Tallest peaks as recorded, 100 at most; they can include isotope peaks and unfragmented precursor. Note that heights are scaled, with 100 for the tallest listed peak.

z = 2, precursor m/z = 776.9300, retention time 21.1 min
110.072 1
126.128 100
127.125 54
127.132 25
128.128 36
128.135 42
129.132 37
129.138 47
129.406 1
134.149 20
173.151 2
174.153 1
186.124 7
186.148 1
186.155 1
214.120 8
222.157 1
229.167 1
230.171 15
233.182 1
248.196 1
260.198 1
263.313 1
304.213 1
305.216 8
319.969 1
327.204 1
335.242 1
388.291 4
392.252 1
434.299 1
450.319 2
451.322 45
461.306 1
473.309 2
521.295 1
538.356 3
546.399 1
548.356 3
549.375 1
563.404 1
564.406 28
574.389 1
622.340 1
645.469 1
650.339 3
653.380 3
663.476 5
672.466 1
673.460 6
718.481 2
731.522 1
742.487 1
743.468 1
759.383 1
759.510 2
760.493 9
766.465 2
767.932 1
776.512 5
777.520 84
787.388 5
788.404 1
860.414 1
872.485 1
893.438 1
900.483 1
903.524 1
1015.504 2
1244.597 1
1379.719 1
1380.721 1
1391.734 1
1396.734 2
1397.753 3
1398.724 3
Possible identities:
  [TMTpro]-SEEHIDSK[TMTpro]	very strong
Modified residues: a TMTpro tag on the N-terminus and a TMTpro tag on K8; Calculated monoisotopic mass: 1551.8390 Da; Share of listed intensity explained: 67%; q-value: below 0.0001; Organism: Mus musculus; Observed mass: 1551.845 Da; Residues whose order the peaks leave open: none
Peak assignments:
mz,ion
451.322,y1 +K[TMTpro]
538.356,y2 +S
653.380,y3 +D
766.465,y4 +I
903.524,y5 +H
392.252,b1 +[TMTpro]-S
521.295,b2 +E
650.339,b3 +E
787.388,b4 +H
900.483,b5 +I
1015.504,b6 +D
434.299,y1-NH3
622.340,a3
872.485,a5
767.932,prec-H2O++
110.072,imm(H)
305.216,intact tag
126.128,reporter ion
127.125,reporter ion
127.132,reporter ion
128.128,reporter ion
128.135,reporter ion
129.132,reporter ion
129.138,reporter ion
134.149,reporter ion

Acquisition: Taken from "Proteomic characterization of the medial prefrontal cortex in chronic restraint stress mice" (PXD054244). Source species: Mus musculus. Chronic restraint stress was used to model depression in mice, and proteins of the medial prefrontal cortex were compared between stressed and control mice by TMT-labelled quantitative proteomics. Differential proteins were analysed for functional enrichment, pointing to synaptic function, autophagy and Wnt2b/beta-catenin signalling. Sample details: material: medial prefrontal cortex. The digesting enzyme was trypsin. The measurements were made on Orbitrap Fusion Lumos.